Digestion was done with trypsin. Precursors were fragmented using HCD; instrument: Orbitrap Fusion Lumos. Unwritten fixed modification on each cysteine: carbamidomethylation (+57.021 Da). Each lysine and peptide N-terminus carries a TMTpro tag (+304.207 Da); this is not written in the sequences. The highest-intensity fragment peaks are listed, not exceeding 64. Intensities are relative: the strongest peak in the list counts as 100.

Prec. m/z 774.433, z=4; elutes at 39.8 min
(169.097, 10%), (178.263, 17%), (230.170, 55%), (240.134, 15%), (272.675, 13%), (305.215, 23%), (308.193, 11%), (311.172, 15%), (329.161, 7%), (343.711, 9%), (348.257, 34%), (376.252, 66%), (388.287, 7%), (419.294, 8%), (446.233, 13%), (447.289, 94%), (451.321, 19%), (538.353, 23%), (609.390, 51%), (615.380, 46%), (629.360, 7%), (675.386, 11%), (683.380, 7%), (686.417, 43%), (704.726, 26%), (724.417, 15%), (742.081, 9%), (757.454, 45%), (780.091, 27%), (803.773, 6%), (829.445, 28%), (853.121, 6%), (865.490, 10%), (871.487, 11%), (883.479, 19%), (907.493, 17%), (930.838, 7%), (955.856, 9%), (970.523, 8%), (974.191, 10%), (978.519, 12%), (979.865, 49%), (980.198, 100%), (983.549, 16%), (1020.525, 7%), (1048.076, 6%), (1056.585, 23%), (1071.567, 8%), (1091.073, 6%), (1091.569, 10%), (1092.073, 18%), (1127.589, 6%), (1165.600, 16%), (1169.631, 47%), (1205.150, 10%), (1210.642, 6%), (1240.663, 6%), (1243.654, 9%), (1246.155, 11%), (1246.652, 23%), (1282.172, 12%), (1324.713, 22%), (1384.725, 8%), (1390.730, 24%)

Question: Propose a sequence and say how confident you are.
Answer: AAPAAAPEPERPKEAEFDASK (confident, 99%)

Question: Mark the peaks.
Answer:
| m/z | ion |
|---|---|
| 447.289 | b_2 |
| 376.252 | b_1 |
| 609.390 | y_3 |
| 1169.631 | y_15^2 |
| 615.380 | b_4 |
| 757.454 | b_6 |
| 686.417 | b_5 |
| 348.257 | a_1 |
| 829.445 | b_18^3 |
| 780.091 | y_15^3 |
| 704.726 | y_13^3 |
| 305.215 | tag ion |
| 1056.585 | y_13^2 |
| 538.353 | y_2 |
| 1324.713 | y_19^2 |
| 883.479 | y_19^3 |
| 451.321 | y_1 |
| 983.549 | b_8 |
| 311.172 | internal APAA |
| 724.417 | y_4 |
| 240.134 | internal APA |
| 675.386 | b_14^3 |
| 871.487 | y_5 |
| 865.490 | y_10^2 |
| 1205.150 | y_16^2 |
| 169.097 | internal AP |
| 742.081 | b_16^3 |
| 1243.654 | b_18^2 |
| 419.294 | a_2 |
| 1071.567 | y_7 |
| 629.360 | y_11^3 |
| 683.380 | b_11^2 |
| 1240.663 | y_17^2 |
| 853.121 | b_19^3 |
| 803.773 | y_16^3 |

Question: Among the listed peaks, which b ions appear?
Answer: b1, b2, b4, b5, b6, b8, b11, b14, b16, b18 and b19.

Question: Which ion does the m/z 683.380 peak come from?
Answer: m/z 683.380, ion b_11^2, the first 11 residues (AAPAAAPEPER), charge 2+.